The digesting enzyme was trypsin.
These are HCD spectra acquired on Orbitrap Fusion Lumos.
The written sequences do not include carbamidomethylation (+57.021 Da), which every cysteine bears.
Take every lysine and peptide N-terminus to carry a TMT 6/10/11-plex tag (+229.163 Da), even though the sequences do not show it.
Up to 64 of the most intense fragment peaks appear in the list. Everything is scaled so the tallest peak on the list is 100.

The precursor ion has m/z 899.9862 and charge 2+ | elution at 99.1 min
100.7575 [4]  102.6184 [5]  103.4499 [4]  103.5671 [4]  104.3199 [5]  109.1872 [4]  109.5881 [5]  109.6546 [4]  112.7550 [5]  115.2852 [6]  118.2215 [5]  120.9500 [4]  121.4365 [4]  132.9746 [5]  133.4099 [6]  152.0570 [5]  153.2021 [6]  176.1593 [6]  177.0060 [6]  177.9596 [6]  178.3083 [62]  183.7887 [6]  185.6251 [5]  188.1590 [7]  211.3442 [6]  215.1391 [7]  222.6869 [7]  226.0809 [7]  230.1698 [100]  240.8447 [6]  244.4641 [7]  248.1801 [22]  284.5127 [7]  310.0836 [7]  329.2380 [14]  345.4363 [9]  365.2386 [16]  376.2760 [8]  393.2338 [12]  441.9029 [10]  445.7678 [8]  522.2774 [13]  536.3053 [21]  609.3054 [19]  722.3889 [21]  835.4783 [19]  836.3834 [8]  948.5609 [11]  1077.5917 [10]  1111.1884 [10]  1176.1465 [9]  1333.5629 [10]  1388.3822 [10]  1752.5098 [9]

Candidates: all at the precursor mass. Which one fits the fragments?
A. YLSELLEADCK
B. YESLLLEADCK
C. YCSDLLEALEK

The answer is YESLLLEADCK, option B. The b and y ion matches total 7 for A, 9 for B and 2 for C.

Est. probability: 99%
Labelled peaks:
cleaved tag	230.17
a1	365.24
y1	376.28
b1	393.23
b2	522.28
y2	536.31
b3	609.31
b4	722.39
b5	835.48
b6	948.56
b7	1077.59